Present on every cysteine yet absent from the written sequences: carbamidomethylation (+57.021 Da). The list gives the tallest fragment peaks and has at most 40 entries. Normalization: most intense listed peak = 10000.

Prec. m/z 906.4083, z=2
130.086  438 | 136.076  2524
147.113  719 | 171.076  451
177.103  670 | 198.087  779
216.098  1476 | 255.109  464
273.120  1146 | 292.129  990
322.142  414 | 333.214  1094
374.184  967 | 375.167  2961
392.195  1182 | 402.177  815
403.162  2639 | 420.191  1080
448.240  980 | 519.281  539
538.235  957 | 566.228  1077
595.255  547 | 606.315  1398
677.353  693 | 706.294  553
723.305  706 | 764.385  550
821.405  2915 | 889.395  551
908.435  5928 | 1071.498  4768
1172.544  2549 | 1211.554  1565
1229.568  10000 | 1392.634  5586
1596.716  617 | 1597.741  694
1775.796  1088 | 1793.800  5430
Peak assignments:
| m/z | ion |
|---|---|
| 130.086 | y1-NH3 |
| 136.076 | Imm-Y |
| 147.113 | y1 |
| 198.087 | b2-H2O |
| 216.098 | b2 |
| 255.109 | b3-H2O |
| 273.120 | b3 |
| 292.129 | SGF internal |
| 322.142 | YGT internal |
| 333.214 | y3 |
| 392.195 | a4 |
| 402.177 | b4-H2O |
| 403.162 | b4-NH3 |
| 420.191 | b4 |
| 448.240 | y4 |
| 519.281 | y5 |
| 566.228 | b5-NH3 |
| 606.315 | y6 |
| 677.353 | y7 |
| 723.305 | b7-H2O |
| 764.385 | y8 |
| 821.405 | y9 |
| 908.435 | y10 |
| 1071.498 | y11 |
| 1172.544 | y12 |
| 1211.554 | y13-H2O |
| 1229.568 | y13 |
| 1392.634 | y14 |
| 1596.716 | y16 |
| 1597.741 | y16 isotope |
ID: QSGFYGTYSGSASADSVK 99%
Chemical formula: C78H114N20O30
Calculated mass: 1810.8010 Da
Error: +0.6 ppm
Backbone bonds with an ion: 15 of 17
Observed mass: 1810.802 Da

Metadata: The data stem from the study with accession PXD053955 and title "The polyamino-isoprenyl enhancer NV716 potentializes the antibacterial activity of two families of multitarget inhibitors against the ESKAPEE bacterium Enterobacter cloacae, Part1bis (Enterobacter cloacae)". Organism: Enterobacter cloacae. Recorded for this sample: strain: ATCC 23355; material: cell lysate; extract: streptavidin enrichment of click-labelled proteins. Peptides were produced with trypsin as the protease. The spectra were recorded on Q Exactive Plus. Where isotope peaks gave a fragment's charge, it was converted to its singly charged m/z.